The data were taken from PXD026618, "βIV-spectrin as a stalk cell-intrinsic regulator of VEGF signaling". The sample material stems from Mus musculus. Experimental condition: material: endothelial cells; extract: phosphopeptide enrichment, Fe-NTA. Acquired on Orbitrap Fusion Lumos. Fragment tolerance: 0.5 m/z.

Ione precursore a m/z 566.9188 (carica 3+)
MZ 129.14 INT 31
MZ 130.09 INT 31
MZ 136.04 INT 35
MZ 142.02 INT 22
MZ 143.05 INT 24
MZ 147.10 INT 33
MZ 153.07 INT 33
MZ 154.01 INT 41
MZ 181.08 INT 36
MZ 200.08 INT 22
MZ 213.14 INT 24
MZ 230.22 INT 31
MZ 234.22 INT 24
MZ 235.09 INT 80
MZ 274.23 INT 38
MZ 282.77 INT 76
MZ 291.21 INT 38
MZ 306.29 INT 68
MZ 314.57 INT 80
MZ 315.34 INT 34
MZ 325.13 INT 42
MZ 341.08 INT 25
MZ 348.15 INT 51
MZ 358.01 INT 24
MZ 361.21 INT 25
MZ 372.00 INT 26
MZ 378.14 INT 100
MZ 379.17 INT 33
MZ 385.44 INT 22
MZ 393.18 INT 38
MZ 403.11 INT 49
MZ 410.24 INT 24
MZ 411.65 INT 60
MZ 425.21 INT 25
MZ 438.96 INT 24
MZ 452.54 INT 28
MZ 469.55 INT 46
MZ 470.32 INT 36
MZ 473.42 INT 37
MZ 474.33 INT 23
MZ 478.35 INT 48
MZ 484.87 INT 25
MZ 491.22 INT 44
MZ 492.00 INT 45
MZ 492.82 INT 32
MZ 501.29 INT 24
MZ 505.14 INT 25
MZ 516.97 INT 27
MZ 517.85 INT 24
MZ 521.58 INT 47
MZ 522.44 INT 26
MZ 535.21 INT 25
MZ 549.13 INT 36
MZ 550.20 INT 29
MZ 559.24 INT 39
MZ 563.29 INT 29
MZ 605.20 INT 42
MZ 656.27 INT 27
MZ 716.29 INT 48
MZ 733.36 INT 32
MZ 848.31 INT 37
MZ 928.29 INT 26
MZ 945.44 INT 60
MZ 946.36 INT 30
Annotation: y1 (147.10) | y2 (234.22) | b2 (235.09) | y3 (291.21) | b3 (348.15) | y4-NH3 (361.21) | y4 (378.14) | y4 iso1 (379.17) | y9^2+ (473.42) | y5 (491.22) | y10^2+ (521.58) | b5-H3PO4 (559.24) | y11-H3PO4^2+ (563.29) | y6 (605.20) | b6-H3PO4 (656.27) | y7 or b13^2+ (733.36) | y8 (848.31) | y9 (945.44) | y9 iso1 (946.36)
Top hit: SM[Oxidation]LQT[Phospho]PPDQNLSGSK
Match probability: 95%
Modified residues: oxidation on M2 and phosphorylation on T5 | Monoisotopic mass: 1697.7332 Da | Explained intensity: 34% | Backbone bonds with an ion: 11 of 14 | Protein match: Serine/arginine repetitive matrix protein 2 (Srrm2, Q8BTI8) | Position in protein: 969-983 | Species: Mus musculus | Neutral mass: 1697.735 Da | Order taken from the database: S1-M2, Q4-T5, D8-Q9